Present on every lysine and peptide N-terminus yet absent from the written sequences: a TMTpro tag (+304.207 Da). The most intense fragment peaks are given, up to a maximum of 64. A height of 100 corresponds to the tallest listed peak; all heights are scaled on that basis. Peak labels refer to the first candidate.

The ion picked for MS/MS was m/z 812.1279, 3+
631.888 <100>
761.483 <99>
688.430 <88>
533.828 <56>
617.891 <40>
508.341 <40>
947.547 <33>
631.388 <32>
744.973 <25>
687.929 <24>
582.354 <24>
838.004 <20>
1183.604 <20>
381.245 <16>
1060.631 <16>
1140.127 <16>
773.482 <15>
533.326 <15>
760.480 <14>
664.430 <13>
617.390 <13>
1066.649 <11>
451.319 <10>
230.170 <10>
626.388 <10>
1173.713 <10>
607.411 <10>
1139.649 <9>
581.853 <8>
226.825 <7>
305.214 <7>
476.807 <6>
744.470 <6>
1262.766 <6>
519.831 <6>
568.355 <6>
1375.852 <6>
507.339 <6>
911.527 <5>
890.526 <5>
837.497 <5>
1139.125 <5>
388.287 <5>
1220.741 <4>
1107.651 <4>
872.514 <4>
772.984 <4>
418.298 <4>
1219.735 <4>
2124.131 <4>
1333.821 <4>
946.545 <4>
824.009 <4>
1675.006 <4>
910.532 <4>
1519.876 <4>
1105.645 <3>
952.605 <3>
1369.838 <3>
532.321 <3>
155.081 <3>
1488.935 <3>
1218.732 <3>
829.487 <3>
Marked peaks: 1183.60 (y11), 418.30 (b1), 626.39 (b5++), 617.39 (b5-H2O++), 305.21 (cleaved tag)
Best candidate: ISQWKPEATTNNIAPR - weak
Measured neutral mass: 2433.362 Da
Another precursor seems to contribute: TKNNPVLIGEPGVGK, 3+, precursor 812.50. Ions: 451.32 (y1), 508.34 (y2), 607.41 (y3), 664.43 (y4), 761.48 (y5), 890.53 (y6), 947.55 (y7), 952.61 (b3), 1060.63 (y8), 1066.65 (b4), 1173.71 (y9), 1262.77 (b6), 1369.84 (y11), 1375.85 (b7), 1488.94 (b8), 1675.01 (b10)

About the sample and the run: Digestion protease: trypsin. For these measurements the instrument was Orbitrap Fusion Lumos.